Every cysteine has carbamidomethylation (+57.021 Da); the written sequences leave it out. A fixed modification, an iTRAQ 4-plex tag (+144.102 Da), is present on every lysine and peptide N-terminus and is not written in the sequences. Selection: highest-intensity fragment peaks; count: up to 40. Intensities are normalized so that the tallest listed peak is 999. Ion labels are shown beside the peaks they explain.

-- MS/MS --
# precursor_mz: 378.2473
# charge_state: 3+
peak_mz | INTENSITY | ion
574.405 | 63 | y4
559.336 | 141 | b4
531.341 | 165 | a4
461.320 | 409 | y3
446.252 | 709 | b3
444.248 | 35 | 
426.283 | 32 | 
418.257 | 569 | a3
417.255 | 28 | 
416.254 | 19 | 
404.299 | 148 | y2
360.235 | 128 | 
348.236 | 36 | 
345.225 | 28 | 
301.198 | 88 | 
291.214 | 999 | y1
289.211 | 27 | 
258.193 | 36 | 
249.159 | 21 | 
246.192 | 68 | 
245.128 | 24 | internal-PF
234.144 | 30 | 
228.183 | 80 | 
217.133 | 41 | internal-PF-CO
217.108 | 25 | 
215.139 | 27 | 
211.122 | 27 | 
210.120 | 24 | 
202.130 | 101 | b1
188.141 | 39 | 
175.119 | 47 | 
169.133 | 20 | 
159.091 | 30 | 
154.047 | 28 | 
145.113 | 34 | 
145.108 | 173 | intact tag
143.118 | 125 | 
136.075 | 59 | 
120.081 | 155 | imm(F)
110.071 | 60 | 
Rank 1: GPFLLGIK
Confidence in the match: 0.98
Elemental formula: C50[13C]6H93N11[15N]2O11; Explained intensity: 75%; Bond coverage: 6 of 7; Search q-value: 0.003; From protein: Cytoplasmic aconitate hydratase (Aco1, P28271); Taxon: Mus musculus; Measured neutral mass: 1131.720 Da

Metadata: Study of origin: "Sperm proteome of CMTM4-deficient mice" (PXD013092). Organism(s): Mus musculus. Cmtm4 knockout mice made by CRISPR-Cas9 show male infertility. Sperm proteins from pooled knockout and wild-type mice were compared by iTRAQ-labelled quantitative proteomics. Recorded for this sample: material: sperm; itraq mix: Cmtm4 knockout and wild type. Enzymatic digestion was performed using trypsin. Data were collected on Q Exactive.